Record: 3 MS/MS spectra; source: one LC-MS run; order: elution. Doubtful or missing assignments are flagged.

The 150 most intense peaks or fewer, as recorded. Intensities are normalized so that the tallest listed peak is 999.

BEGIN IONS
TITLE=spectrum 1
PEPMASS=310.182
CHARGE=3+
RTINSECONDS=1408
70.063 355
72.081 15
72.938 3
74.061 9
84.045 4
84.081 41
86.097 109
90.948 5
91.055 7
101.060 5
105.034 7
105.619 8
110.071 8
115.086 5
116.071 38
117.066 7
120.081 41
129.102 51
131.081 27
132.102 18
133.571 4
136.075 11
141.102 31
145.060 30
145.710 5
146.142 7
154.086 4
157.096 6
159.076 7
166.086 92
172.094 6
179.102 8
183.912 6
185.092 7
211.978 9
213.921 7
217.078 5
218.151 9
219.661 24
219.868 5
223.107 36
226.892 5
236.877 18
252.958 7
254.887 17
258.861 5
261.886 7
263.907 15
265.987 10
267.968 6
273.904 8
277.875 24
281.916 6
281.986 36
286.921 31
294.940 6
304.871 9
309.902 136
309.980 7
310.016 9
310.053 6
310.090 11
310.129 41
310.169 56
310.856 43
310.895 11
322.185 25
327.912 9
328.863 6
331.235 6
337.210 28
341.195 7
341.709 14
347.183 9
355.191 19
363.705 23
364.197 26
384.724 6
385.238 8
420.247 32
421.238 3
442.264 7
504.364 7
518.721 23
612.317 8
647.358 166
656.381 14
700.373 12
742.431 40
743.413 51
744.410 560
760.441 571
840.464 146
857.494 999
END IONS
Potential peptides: unknown
Precursor neutral mass: 927.524 Da

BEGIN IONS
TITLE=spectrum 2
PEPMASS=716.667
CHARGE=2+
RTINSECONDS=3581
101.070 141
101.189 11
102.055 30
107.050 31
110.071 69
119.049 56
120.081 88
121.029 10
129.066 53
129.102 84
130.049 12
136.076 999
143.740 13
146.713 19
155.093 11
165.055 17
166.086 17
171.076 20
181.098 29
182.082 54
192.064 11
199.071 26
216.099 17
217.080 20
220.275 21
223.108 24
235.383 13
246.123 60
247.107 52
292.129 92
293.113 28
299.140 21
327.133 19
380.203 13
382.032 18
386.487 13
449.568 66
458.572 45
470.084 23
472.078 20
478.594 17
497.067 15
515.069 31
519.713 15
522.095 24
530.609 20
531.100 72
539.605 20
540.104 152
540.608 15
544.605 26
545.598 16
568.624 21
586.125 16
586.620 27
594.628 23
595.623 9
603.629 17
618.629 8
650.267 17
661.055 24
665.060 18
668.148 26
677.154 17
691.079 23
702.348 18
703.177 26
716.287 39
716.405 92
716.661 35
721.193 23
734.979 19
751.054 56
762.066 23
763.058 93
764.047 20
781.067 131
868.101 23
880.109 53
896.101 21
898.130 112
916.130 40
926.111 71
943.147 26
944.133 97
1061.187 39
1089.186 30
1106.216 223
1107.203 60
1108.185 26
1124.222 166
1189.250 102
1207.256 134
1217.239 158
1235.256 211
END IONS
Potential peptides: no peptide assigned
Precursor neutral mass: 1431.319 Da

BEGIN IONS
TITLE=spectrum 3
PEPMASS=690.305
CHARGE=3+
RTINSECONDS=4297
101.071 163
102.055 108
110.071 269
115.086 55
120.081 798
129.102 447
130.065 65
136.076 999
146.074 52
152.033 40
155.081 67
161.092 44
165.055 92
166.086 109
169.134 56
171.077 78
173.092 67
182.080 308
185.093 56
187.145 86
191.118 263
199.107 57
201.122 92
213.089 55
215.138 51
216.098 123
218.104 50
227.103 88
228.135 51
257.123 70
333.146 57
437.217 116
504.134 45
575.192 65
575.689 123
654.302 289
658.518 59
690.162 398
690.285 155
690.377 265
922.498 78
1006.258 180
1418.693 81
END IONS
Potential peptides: no reliable match
Precursor neutral mass: 2067.893 Da

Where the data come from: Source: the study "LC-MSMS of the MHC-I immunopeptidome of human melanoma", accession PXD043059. The sample originates from Homo sapiens. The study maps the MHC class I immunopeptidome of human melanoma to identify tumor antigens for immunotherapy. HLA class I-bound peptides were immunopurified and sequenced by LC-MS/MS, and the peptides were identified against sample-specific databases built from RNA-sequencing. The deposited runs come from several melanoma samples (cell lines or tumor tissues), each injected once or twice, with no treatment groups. Sample conditions: extract: MHC class I immunoprecipitated peptides. Digestion enzyme: none used. Analysis was carried out on orbitrap.